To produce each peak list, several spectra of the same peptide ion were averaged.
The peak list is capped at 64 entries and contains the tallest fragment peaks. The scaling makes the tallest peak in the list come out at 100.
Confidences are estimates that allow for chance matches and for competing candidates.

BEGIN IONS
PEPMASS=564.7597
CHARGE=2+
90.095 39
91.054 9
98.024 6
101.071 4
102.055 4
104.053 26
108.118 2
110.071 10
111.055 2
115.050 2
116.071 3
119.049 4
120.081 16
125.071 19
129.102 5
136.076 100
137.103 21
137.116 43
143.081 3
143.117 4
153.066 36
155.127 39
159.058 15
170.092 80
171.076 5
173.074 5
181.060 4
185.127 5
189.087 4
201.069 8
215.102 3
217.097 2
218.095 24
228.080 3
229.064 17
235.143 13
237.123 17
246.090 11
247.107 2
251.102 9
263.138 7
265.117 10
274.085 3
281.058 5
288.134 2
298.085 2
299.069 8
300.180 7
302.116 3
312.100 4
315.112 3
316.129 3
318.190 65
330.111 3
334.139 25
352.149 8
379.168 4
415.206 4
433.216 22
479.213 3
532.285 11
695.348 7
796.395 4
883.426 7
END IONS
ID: NMSTYVDYK[Label:13C(6)15N(2)]
ID confidence: 0.99
Competing matches: none in contention
Chemical formula: C43[13C]6H73N9[15N]2O17S
Theoretical neutral mass: 1127.5049 Da
Cleavages seen: 7 of 8
Marked peaks:
ion	m/z
Imm-M	104.053
Imm-Y	136.076
y1-H2O	137.116
y1	155.127
int. ST-H2O	171.076
int. ST	189.087
int. VD	215.102
a2	218.095
b2-H2O	228.080
b2-NH3	229.064
int. YV-CO	235.143
int. TY-CO	237.123
b2	246.090
int. TY-H2O	247.107
int. YV	263.138
int. TY	265.117
y2-H2O	300.180
b3-H2O	315.112
y2	318.190
int. STY-H2O	334.139
int. STY	352.149
y3-H2O	415.206
y3	433.216
int. TYVD	479.213
y4	532.285
y5	695.348
y6	796.395
y7	883.426

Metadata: Sample from Escherichia coli. Method used for fragmentation: HCD.